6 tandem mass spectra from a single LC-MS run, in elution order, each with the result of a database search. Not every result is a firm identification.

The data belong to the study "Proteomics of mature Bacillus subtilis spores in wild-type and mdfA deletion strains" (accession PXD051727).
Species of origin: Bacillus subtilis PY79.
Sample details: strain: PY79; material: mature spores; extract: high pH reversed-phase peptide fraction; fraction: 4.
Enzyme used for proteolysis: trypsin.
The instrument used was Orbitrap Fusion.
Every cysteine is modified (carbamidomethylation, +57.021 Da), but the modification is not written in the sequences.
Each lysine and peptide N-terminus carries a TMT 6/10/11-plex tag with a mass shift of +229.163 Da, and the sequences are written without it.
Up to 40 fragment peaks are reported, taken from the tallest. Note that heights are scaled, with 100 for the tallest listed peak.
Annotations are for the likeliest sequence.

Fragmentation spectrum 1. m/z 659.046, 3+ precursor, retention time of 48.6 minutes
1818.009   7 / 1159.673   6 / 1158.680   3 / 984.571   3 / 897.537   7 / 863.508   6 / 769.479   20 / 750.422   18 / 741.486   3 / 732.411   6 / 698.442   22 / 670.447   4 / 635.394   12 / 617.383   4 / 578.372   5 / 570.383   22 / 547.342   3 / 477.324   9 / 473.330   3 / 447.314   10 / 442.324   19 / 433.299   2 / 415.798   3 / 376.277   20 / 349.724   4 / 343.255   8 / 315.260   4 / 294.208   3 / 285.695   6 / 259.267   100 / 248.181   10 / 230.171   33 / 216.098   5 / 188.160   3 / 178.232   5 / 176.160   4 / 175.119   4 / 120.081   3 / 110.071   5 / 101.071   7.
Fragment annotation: {"376.277": "y1", "477.324": "y2", "578.372": "y3", "635.394": "y4", "750.422": "y5", "863.508": "y6", "343.255": "b1", "442.324": "b2", "570.383": "b3", "698.442": "b4", "769.479": "b5", "897.537": "b6", "984.571": "b7", "617.383": "y4-H2O", "732.411": "y5-H2O", "315.260": "a1", "670.447": "a4", "741.486": "a5", "216.098": "QS internal", "101.071": "imm Q", "230.171": "intact tag"}
Possible identities:
- LVQQAQSQLN[Deamidated]GTTK (99%)

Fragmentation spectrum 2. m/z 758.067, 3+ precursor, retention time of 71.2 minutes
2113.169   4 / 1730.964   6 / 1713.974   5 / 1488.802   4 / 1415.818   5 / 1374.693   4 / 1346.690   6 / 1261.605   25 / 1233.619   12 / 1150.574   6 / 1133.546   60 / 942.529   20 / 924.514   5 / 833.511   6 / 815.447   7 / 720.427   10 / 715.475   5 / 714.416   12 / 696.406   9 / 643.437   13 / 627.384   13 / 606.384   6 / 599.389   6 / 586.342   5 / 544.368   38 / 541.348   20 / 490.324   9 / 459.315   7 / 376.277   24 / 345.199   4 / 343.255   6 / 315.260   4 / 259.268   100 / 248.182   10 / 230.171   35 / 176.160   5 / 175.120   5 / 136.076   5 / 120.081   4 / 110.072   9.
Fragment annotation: {"376.277": "y1", "1133.546": "b7", "1261.605": "b8", "1374.693": "b9", "459.315": "y2-CH4SO", "606.384": "y3-CH4SO", "720.427": "y4-CH4SO", "833.511": "y5-CH4SO", "1346.690": "a9", "120.081": "imm F", "230.171": "intact tag"}
Possible identities:
- REETWSDQILNFM[Oxidation]K picked at isotope +1 (45%)

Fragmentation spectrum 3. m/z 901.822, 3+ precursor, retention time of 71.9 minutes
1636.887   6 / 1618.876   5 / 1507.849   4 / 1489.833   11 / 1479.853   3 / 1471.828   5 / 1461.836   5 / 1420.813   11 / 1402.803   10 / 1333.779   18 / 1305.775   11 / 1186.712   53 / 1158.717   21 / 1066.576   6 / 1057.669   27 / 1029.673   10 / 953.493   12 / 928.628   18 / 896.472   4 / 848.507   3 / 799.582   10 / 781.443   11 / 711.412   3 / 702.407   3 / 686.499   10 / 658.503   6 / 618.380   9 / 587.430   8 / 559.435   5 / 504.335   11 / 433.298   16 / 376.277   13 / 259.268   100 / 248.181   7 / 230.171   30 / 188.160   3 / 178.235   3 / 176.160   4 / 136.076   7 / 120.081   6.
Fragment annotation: {"376.277": "y1", "433.298": "y2", "504.335": "y3", "618.380": "y4", "781.443": "y5", "896.472": "y6", "953.493": "y7", "1066.576": "y8", "587.430": "b1", "686.499": "b2", "799.582": "b3", "928.628": "b4", "1057.669": "b5", "1186.712": "b6", "1333.779": "b7", "1420.813": "b8", "1507.849": "b9", "1636.887": "b10", "1402.803": "b8-H2O", "1489.833": "b9-H2O", "1618.876": "b10-H2O", "559.435": "a1", "658.503": "a2", "1029.673": "a5", "1158.717": "a6", "1479.853": "a9", "120.081": "imm F", "136.076": "imm Y", "230.171": "intact tag"}
Possible identities:
- KVLEEEFSSELGDYNAGK picked at isotope +1 (99%)

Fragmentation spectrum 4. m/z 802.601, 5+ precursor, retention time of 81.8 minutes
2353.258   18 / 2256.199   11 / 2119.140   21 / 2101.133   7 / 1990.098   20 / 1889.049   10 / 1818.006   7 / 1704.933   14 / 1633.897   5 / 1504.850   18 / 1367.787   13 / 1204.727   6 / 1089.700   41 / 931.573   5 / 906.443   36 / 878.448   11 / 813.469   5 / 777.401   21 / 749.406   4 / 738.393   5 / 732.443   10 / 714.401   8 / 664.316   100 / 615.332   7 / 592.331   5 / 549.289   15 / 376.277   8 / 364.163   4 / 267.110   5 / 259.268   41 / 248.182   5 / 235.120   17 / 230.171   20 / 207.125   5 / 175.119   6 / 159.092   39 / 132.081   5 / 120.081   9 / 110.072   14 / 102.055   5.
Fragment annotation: {"175.119": "y1", "732.443": "y6", "1089.700": "y7", "1204.727": "y8", "1367.787": "y9", "1504.850": "y10", "1633.897": "y11", "1704.933": "y12", "1818.006": "y13", "1889.049": "y14", "1990.098": "y15", "2119.140": "y16", "2256.199": "y17", "2353.258": "y18", "549.289": "b3", "664.316": "b4", "777.401": "b5", "906.443": "b6", "2101.133": "y16-H2O", "749.406": "a5", "878.448": "a6", "207.125": "PH-CO internal", "235.120": "PH internal", "267.110": "HE internal", "364.163": "PHE internal", "102.055": "imm E", "110.072": "imm H", "120.081": "imm F", "159.092": "imm W", "230.171": "intact tag"}
Possible identities:
- GFDDIEWGDDFGAPHETAIAEHYDKPVFITR picked at isotope +2 (99%)

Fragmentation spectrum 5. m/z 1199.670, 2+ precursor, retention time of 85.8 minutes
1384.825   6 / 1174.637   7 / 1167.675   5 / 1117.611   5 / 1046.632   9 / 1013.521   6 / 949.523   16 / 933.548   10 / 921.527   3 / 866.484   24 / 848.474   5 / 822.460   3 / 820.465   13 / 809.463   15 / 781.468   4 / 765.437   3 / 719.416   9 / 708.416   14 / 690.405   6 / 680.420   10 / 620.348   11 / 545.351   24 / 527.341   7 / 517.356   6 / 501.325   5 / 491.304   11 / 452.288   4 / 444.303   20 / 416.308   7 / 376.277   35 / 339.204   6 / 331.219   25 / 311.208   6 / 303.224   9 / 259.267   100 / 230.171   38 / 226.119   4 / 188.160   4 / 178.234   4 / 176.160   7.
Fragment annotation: {"376.277": "y1", "491.304": "y2", "620.348": "y3", "719.416": "y4", "820.465": "y5", "933.548": "y6", "1046.632": "y7", "1384.825": "y11", "331.219": "b1", "444.303": "b2", "545.351": "b3", "708.416": "b4", "809.463": "b5", "866.484": "b6", "1013.521": "b7", "527.341": "b3-H2O", "690.405": "b4-H2O", "848.474": "b6-H2O", "949.523": "b7-CH4SO", "1117.611": "b9-CH4SO", "1174.637": "b10-CH4SO", "303.224": "a1", "416.308": "a2", "517.356": "a3", "680.420": "a4", "781.468": "a5", "226.119": "PAG internal", "339.204": "PAGI internal", "452.288": "PAGIL internal", "230.171": "intact tag"}
Possible identities:
- TITYTGM[Oxidation]PAGILLTVEDK picked at isotope +1 (99%)

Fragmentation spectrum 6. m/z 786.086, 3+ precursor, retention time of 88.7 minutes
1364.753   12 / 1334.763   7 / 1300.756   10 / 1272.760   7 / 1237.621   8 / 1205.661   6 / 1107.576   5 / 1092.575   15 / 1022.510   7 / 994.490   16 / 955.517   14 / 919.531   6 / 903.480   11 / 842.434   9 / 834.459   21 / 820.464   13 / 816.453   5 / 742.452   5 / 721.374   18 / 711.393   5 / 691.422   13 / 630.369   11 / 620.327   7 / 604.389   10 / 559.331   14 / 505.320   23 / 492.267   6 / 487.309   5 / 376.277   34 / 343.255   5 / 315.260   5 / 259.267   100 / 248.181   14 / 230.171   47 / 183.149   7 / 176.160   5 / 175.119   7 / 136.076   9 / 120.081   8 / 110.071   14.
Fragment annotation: {"376.277": "y1", "505.320": "y2", "604.389": "y3", "691.422": "y4", "820.464": "y5", "919.531": "y6", "492.267": "b2", "620.327": "b3", "721.374": "b4", "834.459": "b5", "994.490": "b6", "1107.576": "b7", "487.309": "y2-H2O", "816.453": "b5-H2O", "120.081": "imm F", "230.171": "intact tag"}
Possible identities:
- FDQTICLEQAVESVEK picked at isotope +2 (99%)